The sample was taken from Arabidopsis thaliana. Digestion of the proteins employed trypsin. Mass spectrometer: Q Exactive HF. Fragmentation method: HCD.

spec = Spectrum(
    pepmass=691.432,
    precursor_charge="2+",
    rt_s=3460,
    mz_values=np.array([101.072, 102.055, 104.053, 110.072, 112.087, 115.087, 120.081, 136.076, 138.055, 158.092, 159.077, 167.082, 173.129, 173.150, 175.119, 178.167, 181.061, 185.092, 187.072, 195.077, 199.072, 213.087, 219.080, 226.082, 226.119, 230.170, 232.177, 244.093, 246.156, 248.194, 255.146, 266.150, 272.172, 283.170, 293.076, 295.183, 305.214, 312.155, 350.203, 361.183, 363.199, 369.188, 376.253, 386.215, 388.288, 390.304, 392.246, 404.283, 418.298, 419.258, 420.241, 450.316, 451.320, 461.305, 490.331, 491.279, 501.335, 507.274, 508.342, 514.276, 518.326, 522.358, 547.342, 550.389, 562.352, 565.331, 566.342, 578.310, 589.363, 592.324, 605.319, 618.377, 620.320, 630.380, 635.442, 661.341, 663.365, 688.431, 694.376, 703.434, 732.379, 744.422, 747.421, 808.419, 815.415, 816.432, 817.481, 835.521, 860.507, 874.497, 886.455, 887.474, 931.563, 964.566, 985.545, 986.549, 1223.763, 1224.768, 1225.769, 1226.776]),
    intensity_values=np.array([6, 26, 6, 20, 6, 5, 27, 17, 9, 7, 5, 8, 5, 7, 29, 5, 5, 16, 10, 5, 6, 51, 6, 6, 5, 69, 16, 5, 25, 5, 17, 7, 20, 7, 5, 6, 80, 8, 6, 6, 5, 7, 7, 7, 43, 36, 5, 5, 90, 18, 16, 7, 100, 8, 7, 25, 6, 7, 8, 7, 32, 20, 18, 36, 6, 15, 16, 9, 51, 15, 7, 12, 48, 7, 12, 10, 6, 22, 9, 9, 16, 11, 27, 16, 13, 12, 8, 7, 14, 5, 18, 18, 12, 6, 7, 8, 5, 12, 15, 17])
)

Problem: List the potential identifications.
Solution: [TMTpro]-LEAELAK[TMTpro], 0.95

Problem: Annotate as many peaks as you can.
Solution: 102.06 = imm. E; 305.21 = intact tag; 390.30 = a1+; 418.30 = b1+; 451.32 = y1+; 522.36 = y2+; 547.34 = b2+; 618.38 = b3+; 635.44 = y3+; 747.42 = b4+; 835.52 = y5+; 860.51 = b5+; 964.57 = y6+

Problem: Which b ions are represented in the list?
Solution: b1, b2, b3, b4 and b5.

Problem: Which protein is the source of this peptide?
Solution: Chorismate synthase, chloroplastic (EMB1144, P57720), residues 282 to 288 (other genes whose proteins hold it: 2).